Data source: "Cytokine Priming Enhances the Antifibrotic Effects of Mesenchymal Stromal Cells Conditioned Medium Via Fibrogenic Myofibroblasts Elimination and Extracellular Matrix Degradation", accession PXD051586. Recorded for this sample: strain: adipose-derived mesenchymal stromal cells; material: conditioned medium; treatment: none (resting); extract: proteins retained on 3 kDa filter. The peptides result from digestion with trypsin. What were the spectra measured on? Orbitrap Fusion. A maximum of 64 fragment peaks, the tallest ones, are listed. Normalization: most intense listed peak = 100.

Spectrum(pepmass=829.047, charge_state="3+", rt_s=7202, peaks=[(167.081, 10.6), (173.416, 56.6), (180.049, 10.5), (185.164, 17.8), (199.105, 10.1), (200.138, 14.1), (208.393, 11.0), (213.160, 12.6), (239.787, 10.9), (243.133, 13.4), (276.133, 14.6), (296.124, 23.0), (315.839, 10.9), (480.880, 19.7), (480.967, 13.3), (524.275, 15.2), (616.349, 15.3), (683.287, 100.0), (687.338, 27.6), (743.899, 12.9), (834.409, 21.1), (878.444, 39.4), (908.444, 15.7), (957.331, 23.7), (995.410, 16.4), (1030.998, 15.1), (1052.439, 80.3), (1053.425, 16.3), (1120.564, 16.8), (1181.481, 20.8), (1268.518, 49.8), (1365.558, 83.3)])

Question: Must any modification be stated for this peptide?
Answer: Yes. Present: carboxymethylation on C14.

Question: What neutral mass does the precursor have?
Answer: Neutral mass = 3 × (m/z − 1.00728) = 2484.119 Da.

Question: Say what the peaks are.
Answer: a2 at 185.164 | b2 at 213.160 | int. LE at 243.133 | int. FQ at 276.133 | y4 at 524.275 | b5 at 616.349 | y11^2 at 683.287 | y5 at 687.338 | y6 at 834.409 | b7 at 878.444 | y7 at 995.410 | y8 at 1052.439 | b9 at 1120.564 | y9 at 1181.481 | y10 at 1268.518 | y11 at 1365.558

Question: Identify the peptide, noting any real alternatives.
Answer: LVFQQFDLEPSEGC(+58.01)FYDYVK, probability 99%

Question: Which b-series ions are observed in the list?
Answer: b2, b5, b7 and b9.

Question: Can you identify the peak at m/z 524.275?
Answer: At m/z 524.275: y4, corresponding to the last 4 residues (DYVK), charge 1+.

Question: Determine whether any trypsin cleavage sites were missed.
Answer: No site was missed.

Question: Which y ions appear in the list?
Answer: y4, y5, y6, y7, y8, y9, y10 and y11.